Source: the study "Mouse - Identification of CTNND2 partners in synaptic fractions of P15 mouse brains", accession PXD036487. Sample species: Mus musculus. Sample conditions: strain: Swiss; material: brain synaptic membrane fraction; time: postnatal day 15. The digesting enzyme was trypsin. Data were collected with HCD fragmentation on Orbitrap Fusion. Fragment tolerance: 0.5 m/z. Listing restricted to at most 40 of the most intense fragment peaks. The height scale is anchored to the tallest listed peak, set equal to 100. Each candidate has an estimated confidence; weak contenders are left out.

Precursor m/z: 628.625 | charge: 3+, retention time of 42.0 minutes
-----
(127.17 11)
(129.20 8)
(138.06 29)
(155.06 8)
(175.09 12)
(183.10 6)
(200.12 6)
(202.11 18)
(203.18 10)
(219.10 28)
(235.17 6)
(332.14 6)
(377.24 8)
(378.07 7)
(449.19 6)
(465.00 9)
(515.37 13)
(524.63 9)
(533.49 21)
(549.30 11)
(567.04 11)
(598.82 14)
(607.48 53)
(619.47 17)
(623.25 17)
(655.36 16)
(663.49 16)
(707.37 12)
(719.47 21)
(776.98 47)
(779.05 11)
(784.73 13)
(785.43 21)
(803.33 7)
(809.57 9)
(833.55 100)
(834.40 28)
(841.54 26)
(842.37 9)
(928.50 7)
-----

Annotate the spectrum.
| m/z | ion |
|---|---|
| 175.09 | y1 +R |
| 377.24 | y3 +TT |
| 549.30 | y5 +GD |
| 533.49 | y10++ |
| 598.82 | y11++ +M |
| 655.36 | y12++ +L |
| 719.47 | y13++ +Q |
| 776.98 | y14++ +D |
| 833.55 | y15++ +L |
| 219.10 | b2 +AM(ox) |
| 332.14 | b3 +L |
| 803.33 | y7-NH3 |

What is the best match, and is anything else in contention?
AM(ox)LDQLMGTSRDGDTTR
ID confidence: 99%
Competing matches: n/a